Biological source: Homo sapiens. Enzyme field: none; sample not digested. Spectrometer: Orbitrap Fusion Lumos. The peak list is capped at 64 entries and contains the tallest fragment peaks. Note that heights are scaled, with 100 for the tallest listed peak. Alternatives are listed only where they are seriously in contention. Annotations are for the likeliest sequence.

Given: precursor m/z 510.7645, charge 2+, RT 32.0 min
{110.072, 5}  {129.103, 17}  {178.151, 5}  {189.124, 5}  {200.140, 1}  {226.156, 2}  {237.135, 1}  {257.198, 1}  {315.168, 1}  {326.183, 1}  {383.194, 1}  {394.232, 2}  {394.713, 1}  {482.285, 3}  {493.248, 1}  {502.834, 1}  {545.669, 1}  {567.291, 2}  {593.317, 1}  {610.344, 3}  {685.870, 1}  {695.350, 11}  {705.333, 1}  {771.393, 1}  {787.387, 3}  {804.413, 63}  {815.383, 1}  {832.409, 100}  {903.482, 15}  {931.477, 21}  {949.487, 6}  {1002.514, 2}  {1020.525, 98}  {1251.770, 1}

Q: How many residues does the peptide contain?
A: 9 residues long.

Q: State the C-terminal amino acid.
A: Alanine (A)

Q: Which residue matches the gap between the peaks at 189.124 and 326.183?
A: They sit 137.059 apart, and that matches histidine (H) (residue mass 137.059).

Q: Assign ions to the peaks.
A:
189.124	y2
326.183	y3
610.344	y5
567.291	b5
695.350	b6
832.409	b7
931.477	b8
593.317	y5-NH3
815.383	b7-NH3
804.413	a7
903.482	a8
1020.525	parent
110.072	H immonium

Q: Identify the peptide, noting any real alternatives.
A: (pyro)-QEAVRQHVA (prob. 99%)